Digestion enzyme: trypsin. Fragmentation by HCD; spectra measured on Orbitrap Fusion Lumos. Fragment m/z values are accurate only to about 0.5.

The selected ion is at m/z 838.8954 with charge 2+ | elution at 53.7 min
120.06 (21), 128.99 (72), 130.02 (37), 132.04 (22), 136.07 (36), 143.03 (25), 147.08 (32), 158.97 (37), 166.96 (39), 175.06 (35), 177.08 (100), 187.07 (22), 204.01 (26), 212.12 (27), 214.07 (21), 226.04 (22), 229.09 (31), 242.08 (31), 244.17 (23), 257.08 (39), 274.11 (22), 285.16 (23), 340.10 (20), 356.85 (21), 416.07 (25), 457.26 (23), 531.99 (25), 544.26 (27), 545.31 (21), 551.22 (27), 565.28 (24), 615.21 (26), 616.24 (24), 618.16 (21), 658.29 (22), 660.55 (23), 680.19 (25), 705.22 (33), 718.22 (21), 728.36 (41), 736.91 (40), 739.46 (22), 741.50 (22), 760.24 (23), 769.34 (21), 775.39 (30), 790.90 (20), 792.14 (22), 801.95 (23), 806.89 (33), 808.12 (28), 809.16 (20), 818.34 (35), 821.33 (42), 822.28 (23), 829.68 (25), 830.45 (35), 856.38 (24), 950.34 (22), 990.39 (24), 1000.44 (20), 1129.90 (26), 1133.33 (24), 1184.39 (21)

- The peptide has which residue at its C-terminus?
  Lysine [K].

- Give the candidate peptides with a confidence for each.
  [Carbamidomethyl]-FPNQNYQIASM[Oxidation]YK (confidence 90%)

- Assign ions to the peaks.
  147.08 y1 | 457.26 y3 | 615.21 y5 | 728.36 y6 | 856.38 y7 | 736.91 y12++ | 416.07 b3 | 658.29 b5 | 821.33 b6 | 128.99 y1-H2O | 177.08 a1 | 274.11 a2 | 544.26 y4 or b4 | 120.06 immonium F | 136.07 immonium Y | 822.28 b6 M+1

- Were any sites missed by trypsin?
  Zero missed sites.

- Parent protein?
  Vitelline membrane outer layer protein 1 homolog (A0A913WQK0), residues 83 to 95.

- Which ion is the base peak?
  The peak at m/z 177.08 is a1: the first residue (F), charge 1+, minus CO.